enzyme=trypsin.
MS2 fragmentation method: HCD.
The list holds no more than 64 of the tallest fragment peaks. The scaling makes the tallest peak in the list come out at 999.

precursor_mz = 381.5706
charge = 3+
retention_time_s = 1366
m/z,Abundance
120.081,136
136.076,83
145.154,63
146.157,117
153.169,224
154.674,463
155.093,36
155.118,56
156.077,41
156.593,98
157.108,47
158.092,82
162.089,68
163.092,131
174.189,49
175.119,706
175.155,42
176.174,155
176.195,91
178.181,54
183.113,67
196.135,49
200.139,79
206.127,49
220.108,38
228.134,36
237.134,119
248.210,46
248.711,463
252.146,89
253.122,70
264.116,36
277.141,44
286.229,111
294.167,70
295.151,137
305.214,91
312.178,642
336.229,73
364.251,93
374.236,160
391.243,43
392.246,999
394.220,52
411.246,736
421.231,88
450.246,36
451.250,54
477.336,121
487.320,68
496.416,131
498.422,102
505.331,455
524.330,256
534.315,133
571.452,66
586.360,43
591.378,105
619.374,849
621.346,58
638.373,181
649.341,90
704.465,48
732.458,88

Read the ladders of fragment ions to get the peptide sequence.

The precursor's neutral mass is 1141.690 Da, given m/z 381.5706 and charge 3+.

y series (read from the C-terminus; start 19.018, water plus a proton):
y1 175.119: +156.101 = R
y2 312.178: +137.059 = H
y3 411.246: +99.068 = V
y4 524.330: +113.084 = L/I
y5 638.373: +114.043 = N
Subtracting the last y ion from MH+: 504.32 = possibly L/I + S, or T + V, after taking off the terminal +304.21

b series (read from the N-terminus; start 1.007, a proton):
b1 392.246: +391.239 = S with the terminal +304.21
b2 505.331: +113.085 = L/I
b3 619.374: +114.043 = N
b4 732.458: +113.084 = L/I
Spacing between the final b ion and MH+ minus water: 392.23 = residues left unassigned

matched_peptide = (tmtpro)-SLNIVHR; calculated_mass = 1141.689 Da. Caveat: nothing in these steps tells L from I.

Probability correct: 99%
Ions assigned:
175.12	y1
312.18	y2
156.59	y2++
411.25	y3
206.13	y3++
524.33	y4
638.37	y5
392.25	b1
505.33	b2
619.37	b3
732.46	b4
157.11	y1-H2O
158.09	y1-NH3
294.17	y2-H2O
295.15	y2-NH3
394.22	y3-NH3
621.35	y5-NH3
487.32	b2-H2O
364.25	a1
477.34	a2
591.38	a3
704.47	a4
200.14	int. LN-CO
228.13	int. LN
237.13	int. VH
305.21	whole tag